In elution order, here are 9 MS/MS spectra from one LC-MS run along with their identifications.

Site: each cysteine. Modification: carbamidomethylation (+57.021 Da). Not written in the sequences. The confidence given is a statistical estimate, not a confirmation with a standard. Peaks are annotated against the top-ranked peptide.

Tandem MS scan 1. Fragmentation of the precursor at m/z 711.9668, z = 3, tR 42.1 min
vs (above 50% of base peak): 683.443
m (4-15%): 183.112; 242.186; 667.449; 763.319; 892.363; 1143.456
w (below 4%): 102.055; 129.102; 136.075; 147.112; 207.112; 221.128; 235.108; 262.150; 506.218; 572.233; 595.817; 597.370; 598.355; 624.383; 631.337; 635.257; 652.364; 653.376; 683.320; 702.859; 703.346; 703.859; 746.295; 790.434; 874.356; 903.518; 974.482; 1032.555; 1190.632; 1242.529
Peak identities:
- y2 +SR, 262.150
- y4 +DE, 506.218
- y5 +E, 635.257
- y6 +Q, 763.319
- y7 +E, 892.363
- b9, 1143.456
- b9^2, 572.233
- b10 +V, 1242.529
- y6-17, 746.295
- y7-18, 874.356
- Imm-E, 102.055
- Imm-Y, 136.075
Best candidate: VYRESYDDDVEQEDESR
P(correct): 0.90
Alternative assignments: none
Elemental formula: C87H128N24O39 | Monoisotopic mass: 2132.8771 Da | Precursor error: +0.7 ppm | Bonds covered: 6 of 16 | From protein: DNA topoisomerase 1 (topA, A0AB37MI84)

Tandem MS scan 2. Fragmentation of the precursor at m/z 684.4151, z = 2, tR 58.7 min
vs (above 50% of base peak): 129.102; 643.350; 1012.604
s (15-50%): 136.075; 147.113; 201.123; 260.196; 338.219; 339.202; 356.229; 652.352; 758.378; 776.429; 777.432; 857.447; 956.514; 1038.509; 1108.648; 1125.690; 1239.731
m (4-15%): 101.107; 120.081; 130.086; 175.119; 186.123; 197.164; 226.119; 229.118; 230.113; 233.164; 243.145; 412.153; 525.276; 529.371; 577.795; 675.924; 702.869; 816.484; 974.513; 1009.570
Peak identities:
- y1 +K, 147.113
- y2 +L, 260.196
- y5 +GIV, 529.371
- y8 +ATD, 816.484
- y10 +PV, 1012.604
- y11 +L, 1125.690
- y12 +N, 1239.731
- b2 +KN, 243.145
- b3 +L, 356.229
- b10, 1009.570
- b11 +V, 1108.648
- y1-18, 129.102
- y1-17, 130.086
- b2-17, 226.119
- b3-18, 338.219
- b3-17, 339.202
- a1, 101.107
Best candidate: KNLPVATDGIVLK
P(correct): 0.99
Alternative assignments: none
Elemental formula: C62H110N16O18 | Monoisotopic mass: 1366.8184 Da | Precursor error: -2.0 ppm | Bonds covered: 8 of 12

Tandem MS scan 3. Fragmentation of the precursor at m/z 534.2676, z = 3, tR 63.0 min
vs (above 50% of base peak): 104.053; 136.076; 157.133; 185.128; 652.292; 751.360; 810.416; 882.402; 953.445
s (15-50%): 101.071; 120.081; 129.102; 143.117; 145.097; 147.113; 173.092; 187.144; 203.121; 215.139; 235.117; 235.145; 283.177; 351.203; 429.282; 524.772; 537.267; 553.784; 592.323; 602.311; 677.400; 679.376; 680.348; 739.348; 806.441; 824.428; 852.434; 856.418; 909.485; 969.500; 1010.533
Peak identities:
- y1 +K, 147.113
- y4 +PGK, 429.282
- y6 +SY, 679.376
- y7 +M, 810.416
- y8 +V, 909.485
- y9 +T, 1010.533
- y1-18, 129.102
- a2, 101.071
- internal PGK, 283.177
- Imm-M, 104.053
- Imm-Y, 136.076
Best candidate: AGLDAYTVMSYPGKK
P(correct): 0.90
Alternative assignments: none
Elemental formula: C72H113N17O22S | Monoisotopic mass: 1599.7967 Da | Precursor error: -9.8 ppm | Bonds covered: 6 of 14

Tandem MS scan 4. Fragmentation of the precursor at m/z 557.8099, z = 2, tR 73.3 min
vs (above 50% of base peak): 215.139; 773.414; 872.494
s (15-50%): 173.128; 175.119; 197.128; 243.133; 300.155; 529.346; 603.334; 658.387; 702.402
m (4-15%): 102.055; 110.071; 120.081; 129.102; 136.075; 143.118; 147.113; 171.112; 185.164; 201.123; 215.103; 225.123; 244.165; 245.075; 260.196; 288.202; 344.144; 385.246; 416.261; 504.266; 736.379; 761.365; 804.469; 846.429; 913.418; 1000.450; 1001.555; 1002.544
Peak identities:
- y1 +R, 175.119
- y2 +L, 288.202
- y3 +Q, 416.261
- y4 +L, 529.346
- y5 +E, 658.387
- y6 +D, 773.414
- b2 +EL, 243.133
- b2-18, 225.123
- a1, 102.055
- a2, 215.139
- internal VD, 215.103
- internal DE, 245.075
- internal VDE, 344.144
Best candidate: ELVDELQLR
P(correct): 0.99
Alternative assignments: none
Elemental formula: C48H83N13O17 | Monoisotopic mass: 1113.6030 Da | Precursor error: +2.0 ppm | Bonds covered: 7 of 8

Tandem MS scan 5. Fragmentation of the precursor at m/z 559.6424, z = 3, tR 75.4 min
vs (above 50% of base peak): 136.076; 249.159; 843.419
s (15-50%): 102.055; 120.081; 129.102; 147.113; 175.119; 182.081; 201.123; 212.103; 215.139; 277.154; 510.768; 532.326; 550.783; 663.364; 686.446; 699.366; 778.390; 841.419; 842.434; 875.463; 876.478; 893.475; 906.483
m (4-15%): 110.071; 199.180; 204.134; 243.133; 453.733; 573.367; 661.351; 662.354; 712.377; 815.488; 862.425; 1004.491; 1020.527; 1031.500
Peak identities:
- y1 +K, 147.113
- y5, 573.367
- y6 +L, 686.446
- y7 +E, 815.488
- b7, 699.366
- b8 +Y, 862.425
- y1-18, 129.102
- b5-18^2, 277.154
- Imm-E, 102.055
- Imm-Y, 136.076
Best candidate: KEIEAAGYELALLEK
P(correct): 0.90
Alternative assignments: none
Elemental formula: C76H125N17O25 | Monoisotopic mass: 1675.9033 Da | Precursor error: +1.3 ppm | Bonds covered: 5 of 14

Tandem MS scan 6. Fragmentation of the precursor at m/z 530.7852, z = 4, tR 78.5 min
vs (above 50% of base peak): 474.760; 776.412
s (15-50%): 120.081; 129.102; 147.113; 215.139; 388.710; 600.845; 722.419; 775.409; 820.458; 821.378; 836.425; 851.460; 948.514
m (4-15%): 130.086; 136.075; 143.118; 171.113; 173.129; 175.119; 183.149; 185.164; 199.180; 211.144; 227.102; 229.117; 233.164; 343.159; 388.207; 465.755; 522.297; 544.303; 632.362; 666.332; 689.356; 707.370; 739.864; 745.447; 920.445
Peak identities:
- y1 +K, 147.113
- y5, 632.362
- y6 +I, 745.447
- y9^2 +DNL, 544.303
- y10^2 +I, 600.845
- b7, 821.378
- b8 +V, 920.445
- y1-18, 129.102
- y1-17, 130.086
- internal IDN, 343.159
- Imm-F, 120.081
Best candidate: FTRVDSDVIDNLIIKEDK
P(correct): 0.90
Alternative assignments: none
Elemental formula: C93H154N24O32 | Monoisotopic mass: 2119.1161 Da | Precursor error: -2.1 ppm | Bonds covered: 6 of 17

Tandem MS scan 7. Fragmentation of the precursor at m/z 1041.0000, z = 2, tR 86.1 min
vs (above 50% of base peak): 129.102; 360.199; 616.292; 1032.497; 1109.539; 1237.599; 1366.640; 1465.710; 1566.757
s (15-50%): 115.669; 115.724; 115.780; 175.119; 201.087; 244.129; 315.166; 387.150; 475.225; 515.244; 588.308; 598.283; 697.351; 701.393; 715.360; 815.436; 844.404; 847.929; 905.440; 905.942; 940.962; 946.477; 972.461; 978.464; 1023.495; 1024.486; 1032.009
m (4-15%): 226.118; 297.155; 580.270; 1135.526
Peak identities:
- y1 +R, 175.119
- y3 +NA, 360.199
- y4 +D, 475.225
- y5 +I, 588.308
- y6 +L, 701.393
- y7 +N, 815.436
- y8 +M, 946.477
- y9 +Y, 1109.539
- y10 +Q, 1237.599
- y11 +E, 1366.640
- y12 +V, 1465.710
- y13 +T, 1566.757
- y14^2 +K, 847.929
- y15^2 +D, 905.440
- y16^2 +A, 940.962
- b2 +AE, 201.087
- b4 +AD, 387.150
- b5 +K, 515.244
- b6 +T, 616.292
- b7 +V, 715.360
- b8 +E, 844.404
- b9 +Q, 972.461
- b10 +Y, 1135.526
- b6-18, 598.283
- b7-18, 697.351
- a3, 244.129
- internal ADK, 315.166
- y15^2 iso1, 905.942
Best candidate: AEADKTVEQYMNLIDNAR
P(correct): 0.99
Alternative assignments: none
Elemental formula: C87H141N25O32S | Monoisotopic mass: 2079.9895 Da | Precursor error: -2.0 ppm | Bonds covered: 15 of 17

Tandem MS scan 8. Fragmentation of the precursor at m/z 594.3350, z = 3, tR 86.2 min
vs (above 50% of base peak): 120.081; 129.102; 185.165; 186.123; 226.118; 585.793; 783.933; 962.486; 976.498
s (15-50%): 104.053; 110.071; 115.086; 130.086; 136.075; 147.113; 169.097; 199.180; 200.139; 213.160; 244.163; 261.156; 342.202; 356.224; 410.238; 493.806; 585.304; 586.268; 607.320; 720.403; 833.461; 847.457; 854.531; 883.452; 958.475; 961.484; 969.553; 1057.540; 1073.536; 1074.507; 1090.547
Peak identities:
- y1 +K, 147.113
- y2 +P, 244.163
- y9, 958.475
- y10 +V, 1057.540
- y14^2, 720.403
- b3 +LID, 342.202
- y1-18, 129.102
- y1-17, 130.086
- a2, 199.180
- Imm-H, 110.071
- Imm-Y, 136.075
Best candidate: LIDLGVIVGSGYHVNPK
P(correct): 0.90
Alternative assignments: none
Elemental formula: C82H133N21O23 | Monoisotopic mass: 1779.9883 Da | Precursor error: -2.9 ppm | Bonds covered: 5 of 16

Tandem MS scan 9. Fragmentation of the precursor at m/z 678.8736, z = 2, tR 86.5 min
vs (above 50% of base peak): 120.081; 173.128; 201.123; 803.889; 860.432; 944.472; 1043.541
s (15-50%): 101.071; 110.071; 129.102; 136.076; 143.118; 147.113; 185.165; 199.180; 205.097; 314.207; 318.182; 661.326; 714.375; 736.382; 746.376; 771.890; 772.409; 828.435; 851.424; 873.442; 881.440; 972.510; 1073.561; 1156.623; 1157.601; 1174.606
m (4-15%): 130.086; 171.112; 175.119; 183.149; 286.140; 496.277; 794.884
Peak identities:
- y1 +K, 147.113
- y4 +YVS, 496.277
- y8, 944.472
- y9 +V, 1043.541
- y10 +L, 1156.623
- b2 +SL, 201.123
- b3 +L, 314.207
- y1-18, 129.102
- y1-17, 130.086
- a2, 173.128
- Imm-Y, 136.076
Best candidate: SLLVGDYLYVSK
P(correct): 0.99
Alternative assignments: none
Elemental formula: C64H101N13O19 | Monoisotopic mass: 1355.7337 Da | Precursor error: -0.8 ppm | Bonds covered: 5 of 11
Likely co-fragmented peptide: FGILDGLM(+15.99)TTVHSTTATQK, charge 3, m/z 679.68; its peaks: b2 205.097, b3 318.182, y7 736.382, y8 873.442, y9 972.510, y10 1073.561, y11 1174.606

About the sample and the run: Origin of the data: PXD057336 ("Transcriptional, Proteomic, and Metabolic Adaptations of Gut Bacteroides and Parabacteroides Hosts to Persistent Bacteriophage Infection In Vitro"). The digestion used trypsin. Acquisition details: instrument Orbitrap Exploris 480, fragmentation HCD.